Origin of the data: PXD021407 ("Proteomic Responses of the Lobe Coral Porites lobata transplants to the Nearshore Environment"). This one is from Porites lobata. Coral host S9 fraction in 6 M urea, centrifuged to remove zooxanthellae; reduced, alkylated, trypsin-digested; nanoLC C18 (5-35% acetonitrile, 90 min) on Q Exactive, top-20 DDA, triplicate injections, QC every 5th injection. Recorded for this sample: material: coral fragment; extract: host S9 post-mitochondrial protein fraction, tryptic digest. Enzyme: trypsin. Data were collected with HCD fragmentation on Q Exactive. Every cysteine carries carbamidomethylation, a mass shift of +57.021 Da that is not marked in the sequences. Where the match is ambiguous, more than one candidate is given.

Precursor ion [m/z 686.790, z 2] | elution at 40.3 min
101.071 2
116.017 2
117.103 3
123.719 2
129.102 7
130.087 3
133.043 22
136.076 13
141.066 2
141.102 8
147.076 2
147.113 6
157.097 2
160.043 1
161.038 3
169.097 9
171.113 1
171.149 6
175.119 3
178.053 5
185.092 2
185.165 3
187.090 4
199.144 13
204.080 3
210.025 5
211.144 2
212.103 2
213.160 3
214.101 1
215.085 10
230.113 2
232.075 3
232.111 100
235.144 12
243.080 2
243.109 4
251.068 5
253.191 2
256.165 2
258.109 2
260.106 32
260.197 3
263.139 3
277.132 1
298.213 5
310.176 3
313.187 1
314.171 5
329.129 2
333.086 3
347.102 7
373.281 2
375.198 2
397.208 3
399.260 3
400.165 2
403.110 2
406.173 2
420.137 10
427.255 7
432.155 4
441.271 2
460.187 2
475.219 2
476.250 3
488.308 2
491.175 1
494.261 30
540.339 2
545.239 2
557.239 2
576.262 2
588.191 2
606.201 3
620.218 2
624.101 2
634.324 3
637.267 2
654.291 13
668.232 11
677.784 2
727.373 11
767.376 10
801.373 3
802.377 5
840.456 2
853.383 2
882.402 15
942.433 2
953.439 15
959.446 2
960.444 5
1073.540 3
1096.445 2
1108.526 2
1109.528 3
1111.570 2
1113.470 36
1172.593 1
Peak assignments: y1 +K = 147.113, y2 +Y = 310.176, y3 +S = 397.208, y4 +P = 494.261, y5 +C = 654.291, y6 +I = 767.376, y7 +D = 882.402, y8 +A = 953.439, y9 +C = 1113.470, y9 2+ = 557.239, b2 +CV = 260.106, b3 +C = 420.137, b4 +A = 491.175, b5 +D = 606.201, y1-H2O = 129.102, y1-NH3 = 130.087, y4-H2O = 476.250, y5-NH3 = 637.267, y9-NH3 = 1096.445, b5-H2O = 588.191, a1 = 133.043, a2 = 232.111, precursor-H2O 2+ = 677.784, int(PS-CO) = 157.097, int(PS) = 185.092, int(CA-CO) = 204.080, int(CA) = 232.075, int(CAD) = 347.102, int(CADI) = 460.187, Imm-Y = 136.076
Suggested sequence: CVCADICPSYK (0.99)
PTMs: only the fixed ones
Theoretical neutral mass: 1371.5621 Da
Matched intensity: 59%
Backbone bonds with an ion: 9 of 10
Neutral mass: 1371.565 Da
Order not shown by the fragments: C1-V2